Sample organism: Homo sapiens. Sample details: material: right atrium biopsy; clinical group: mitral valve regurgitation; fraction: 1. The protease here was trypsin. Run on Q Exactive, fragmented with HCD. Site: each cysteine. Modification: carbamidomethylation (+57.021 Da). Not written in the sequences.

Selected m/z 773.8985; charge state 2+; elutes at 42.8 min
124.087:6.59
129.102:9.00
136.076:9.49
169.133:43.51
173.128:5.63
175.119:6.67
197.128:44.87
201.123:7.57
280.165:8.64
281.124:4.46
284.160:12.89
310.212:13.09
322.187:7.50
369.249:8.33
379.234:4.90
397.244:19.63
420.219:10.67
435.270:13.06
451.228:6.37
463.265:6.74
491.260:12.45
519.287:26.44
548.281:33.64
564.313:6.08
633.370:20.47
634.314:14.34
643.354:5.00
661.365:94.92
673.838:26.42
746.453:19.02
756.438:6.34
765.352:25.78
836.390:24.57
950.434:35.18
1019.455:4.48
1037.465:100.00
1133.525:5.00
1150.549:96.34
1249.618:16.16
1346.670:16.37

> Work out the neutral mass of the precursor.
Result 1545.782 Da; calc: (m/z − 1.00728) × 2.

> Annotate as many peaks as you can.
1037.465 y10+, 1150.549 y11+, 197.128 int. PV, 169.133 int. PV-CO, 950.434 y9+, 519.287 y5+, 673.838 y13++, 765.352 y7+, 836.390 y8+, 397.244 b4+, 1346.670 y13+, 1249.618 y12+, 634.314 y6+, 310.212 int. PVL, 284.160 int. SPV, 420.219 y4+, 280.165 b3-H2O+, 369.249 a4+, 201.123 b2+, 175.119 y1+, 173.128 a2+, 1133.525 y11-NH3+, 379.234 b4-H2O+, 1019.455 y10-H2O+

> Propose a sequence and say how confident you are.
  ISPVLSNAMDVGSTR (99%)

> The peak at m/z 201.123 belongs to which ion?
It is b2+ at m/z 201.123: the first 2 residues (IS), charge 1+.

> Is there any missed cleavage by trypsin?
Missed cleavages: none.

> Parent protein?
Coiled-coil domain-containing protein 141 (CCDC141, Q6ZP82), residues 477 to 491.